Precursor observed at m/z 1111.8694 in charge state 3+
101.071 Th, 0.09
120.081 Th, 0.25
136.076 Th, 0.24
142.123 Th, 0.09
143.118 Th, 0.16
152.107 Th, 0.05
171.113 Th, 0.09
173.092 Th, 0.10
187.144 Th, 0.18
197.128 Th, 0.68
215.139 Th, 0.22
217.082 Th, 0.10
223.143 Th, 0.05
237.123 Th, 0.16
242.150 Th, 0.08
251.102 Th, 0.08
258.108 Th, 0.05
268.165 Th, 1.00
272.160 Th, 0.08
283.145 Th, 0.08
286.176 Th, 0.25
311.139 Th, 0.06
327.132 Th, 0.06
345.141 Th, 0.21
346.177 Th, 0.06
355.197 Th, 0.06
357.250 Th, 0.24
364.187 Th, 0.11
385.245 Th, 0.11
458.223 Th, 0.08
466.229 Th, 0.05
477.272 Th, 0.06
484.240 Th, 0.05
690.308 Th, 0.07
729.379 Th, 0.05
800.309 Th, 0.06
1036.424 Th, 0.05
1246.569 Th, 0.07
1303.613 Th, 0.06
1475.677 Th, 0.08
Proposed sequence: LTAVSEQLSYIIQQNHEELTKDDDYYFA
Match confidence: 0.90
Chemical formula: C149H221N35O52; Calculated mass: 3332.5725 Da; Error: +4.2 ppm; Intensity explained: 90%; Bond coverage: 8 of 27; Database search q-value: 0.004; Observed mass: 3332.586 Da; Specificity: one end was not made by the enzyme
Peak annotations:
| m/z | ion |
|---|---|
| 101.071 | Imm-Q |
| 120.081 | Imm-F |
| 136.076 | Imm-Y |
| 143.118 | internal AV-CO |
| 171.113 | internal AV |
| 173.092 | internal TA |
| 187.144 | a2 |
| 197.128 | b2-H2O |
| 215.139 | b2 |
| 217.082 | internal SE |
| 237.123 | y2 |
| 242.150 | internal QL |
| 251.102 | internal SY |
| 258.108 | internal EQ |
| 268.165 | b3-H2O |
| 272.160 | internal TAV |
| 283.145 | internal YF-CO |
| 286.176 | b3 |
| 311.139 | internal YF |
| 327.132 | internal YY |
| 345.141 | internal SEQ |
| 346.177 | internal LSY-H2O |
| 357.250 | a4 |
| 364.187 | internal LSY |
| 385.245 | b4 |
| 458.223 | internal SEQL |
| 477.272 | internal LSYI |
| 690.308 | y11++ |
| 729.379 | b7 |
| 1036.424 | y8 |
| 1246.569 | y20++ |

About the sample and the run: Source organism: Drosophila melanogaster. Enzymatic digestion was performed using trypsin. Spectra were acquired by HCD fragmentation; the instrument was Q Exactive HF.